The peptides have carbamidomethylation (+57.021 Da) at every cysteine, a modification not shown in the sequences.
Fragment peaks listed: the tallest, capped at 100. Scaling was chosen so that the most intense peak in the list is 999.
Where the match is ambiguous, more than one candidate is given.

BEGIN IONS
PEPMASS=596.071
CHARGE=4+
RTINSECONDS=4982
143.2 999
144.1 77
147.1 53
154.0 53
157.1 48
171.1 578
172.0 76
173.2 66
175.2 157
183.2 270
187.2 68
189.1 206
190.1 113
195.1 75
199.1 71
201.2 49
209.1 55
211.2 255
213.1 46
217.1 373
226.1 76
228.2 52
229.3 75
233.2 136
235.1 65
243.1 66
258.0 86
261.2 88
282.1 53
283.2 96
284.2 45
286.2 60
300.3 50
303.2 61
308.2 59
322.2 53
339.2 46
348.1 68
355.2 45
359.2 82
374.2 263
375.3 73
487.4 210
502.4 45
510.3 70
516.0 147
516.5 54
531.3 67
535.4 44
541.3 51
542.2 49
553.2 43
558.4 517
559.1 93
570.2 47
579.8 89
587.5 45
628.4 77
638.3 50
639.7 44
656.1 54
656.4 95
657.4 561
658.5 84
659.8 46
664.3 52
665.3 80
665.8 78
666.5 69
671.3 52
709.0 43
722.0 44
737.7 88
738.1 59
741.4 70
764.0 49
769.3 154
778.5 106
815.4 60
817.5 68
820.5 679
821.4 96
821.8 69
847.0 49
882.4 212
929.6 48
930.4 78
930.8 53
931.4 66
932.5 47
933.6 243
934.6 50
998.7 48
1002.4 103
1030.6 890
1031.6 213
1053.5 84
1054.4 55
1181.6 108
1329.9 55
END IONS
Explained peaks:
y1 175.2
y2 303.2
y3 374.2
y4 487.4
y5 558.4
y6 657.4
y7 820.5
y8 933.6
y9 1030.6
y9++ 516.0
y10++ 579.8
y12 1329.9
y12++ 665.3
y13++ 722.0
y14++ 778.5
y15++ 847.0
b2 171.1
b3 258.0
y1-H2O 157.1
y2-NH3 286.2
y5-NH3 541.3
b7-H2O 671.3
a2 143.2
a4 359.2
y3 iso1 375.3
y6 iso1 658.5
y7 iso1 821.4
y8 iso1 934.6
y9 iso1 1031.6
Call: AVSEMNGHLLGNKPLYVALAQR (prob. 99%)
Elemental formula: C105H173N31O30S; Calculated monoisotopic mass: 2380.2685 Da; Matched intensity: 54%; Cleavages seen: 16 of 21; Protein: Polyadenylate-binding protein (AB1Y20_007523, A0AB34IY51); Precursor neutral mass: 2380.255 Da; Residues the ladder does not order: A1-V2, E4-G7, G11-N12

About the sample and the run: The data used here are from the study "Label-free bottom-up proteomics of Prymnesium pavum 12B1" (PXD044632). Sample origin: Prymnesium parvum. Recorded for this sample: strain: 12B1; material: lyophilized cell pellet; extract: tryptic peptides (urea/SDS lysate). Enzyme: trypsin. MS/MS on Orbitrap Fusion, fragmentation by HCD. Fragment m/z values are accurate only to about 0.5.